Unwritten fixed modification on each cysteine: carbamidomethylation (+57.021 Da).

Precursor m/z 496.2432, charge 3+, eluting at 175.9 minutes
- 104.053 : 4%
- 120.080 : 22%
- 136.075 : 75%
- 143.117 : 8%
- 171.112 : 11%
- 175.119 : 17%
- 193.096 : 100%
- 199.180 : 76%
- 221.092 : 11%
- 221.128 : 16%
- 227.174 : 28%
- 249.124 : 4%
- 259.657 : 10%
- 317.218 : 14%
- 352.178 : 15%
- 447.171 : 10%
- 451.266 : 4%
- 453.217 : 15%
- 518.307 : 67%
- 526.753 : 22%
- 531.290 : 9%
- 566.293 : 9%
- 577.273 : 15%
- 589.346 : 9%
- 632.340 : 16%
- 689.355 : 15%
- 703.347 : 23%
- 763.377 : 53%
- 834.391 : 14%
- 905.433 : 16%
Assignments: {"175.119": "y1 +R", "451.266": "y3 +YL", "566.293": "y4 +D", "703.347": "y5 +H", "352.178": "y5²⁺", "834.391": "y6 +M", "905.433": "y7 +A", "453.217": "y7²⁺", "526.753": "y8²⁺ +F", "577.273": "y9²⁺ +T", "221.092": "b2 +GY", "193.096": "a2", "221.128": "int(TF-CO)", "249.124": "int(TF)", "104.053": "Imm-M", "120.080": "Imm-F", "136.075": "Imm-Y"}
Leading candidate: GYLTFAMHDYLR
Certainty: 99%
PTMs: none; Elemental formula: C69H99N17O18S; Monoisotopic mass: 1485.7075 Da; Explained intensity: 54%; Cleavages seen: 9 of 11; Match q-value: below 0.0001; Taxon: Pseudomonas putida

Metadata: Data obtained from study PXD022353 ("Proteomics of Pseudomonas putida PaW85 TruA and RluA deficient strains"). Sample species: Pseudomonas putida KT2440. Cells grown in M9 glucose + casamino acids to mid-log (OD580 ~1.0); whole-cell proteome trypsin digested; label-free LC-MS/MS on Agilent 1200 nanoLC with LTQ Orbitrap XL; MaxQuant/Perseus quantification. Conditions of this sample: strain: PaW85 (KT2440 isogenic); material: whole cells; genotype: wild type; medium: M9 glucose + casamino acids; time: mid-log phase. Enzyme used for proteolysis: trypsin. Instrument | LTQ Orbitrap XL.